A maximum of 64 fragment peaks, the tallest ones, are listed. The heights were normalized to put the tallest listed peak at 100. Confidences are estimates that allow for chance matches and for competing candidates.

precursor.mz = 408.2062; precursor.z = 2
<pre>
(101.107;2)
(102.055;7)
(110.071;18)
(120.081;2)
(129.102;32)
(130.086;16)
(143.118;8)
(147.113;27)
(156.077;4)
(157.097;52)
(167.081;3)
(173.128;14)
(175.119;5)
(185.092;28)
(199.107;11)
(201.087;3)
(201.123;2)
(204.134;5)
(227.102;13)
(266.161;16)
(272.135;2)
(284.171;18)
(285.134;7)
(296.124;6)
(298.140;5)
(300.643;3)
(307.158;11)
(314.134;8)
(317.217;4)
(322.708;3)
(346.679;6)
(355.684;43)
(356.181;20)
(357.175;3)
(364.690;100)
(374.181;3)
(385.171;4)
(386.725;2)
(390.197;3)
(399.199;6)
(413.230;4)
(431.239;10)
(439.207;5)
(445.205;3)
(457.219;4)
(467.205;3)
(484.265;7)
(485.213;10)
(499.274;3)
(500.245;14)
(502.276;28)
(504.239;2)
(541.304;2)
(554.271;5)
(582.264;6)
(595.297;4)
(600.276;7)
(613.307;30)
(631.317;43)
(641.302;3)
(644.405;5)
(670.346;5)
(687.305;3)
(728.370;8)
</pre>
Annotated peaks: 101.107 K immonium, 102.055 E immonium, 110.071 H immonium, 120.081 F immonium, 129.102 y1-18, 130.086 y1-17, 147.113 y1, 157.097 a2, 167.081 b2-18, 185.092 b2, 199.107 internal-PE-28, 201.087 internal-EA, 227.102 internal-PE, 266.161 y2-18, 284.171 y2, 285.134 internal-FH, 296.124 b3-18, 298.140 internal-PEA, 307.158 y5-18(2+), 314.134 b3, 355.684 y6-18(2+), 357.175 a4, 364.690 y6(2+), 385.171 b4, 399.199 prec-18(2+), 413.230 y3-18, 431.239 y3, 445.205 internal-PEAF, 484.265 y4-18, 485.213 internal-EAFH, 502.276 y4, 582.264 internal-PEAFH, 613.307 y5-18, 631.317 y5, 728.370 y6
Sequence: SPEAFHK [99%]
Error: +0.6 ppm | Share of listed intensity explained: 80% | Backbone bonds with an ion: 6 of 6 | Protein match: Uroporphyrinogen decarboxylase family protein (WMQ36_17155, A0ABV1D8I5) | Protein positions: 23-29

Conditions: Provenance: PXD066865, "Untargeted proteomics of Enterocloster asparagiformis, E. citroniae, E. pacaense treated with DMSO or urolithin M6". Sample conditions: material: cell lysate; treatment: vehicle (DMSO); time: 4 h. Proteins were cut into peptides with trypsin. Instrument = Orbitrap Fusion.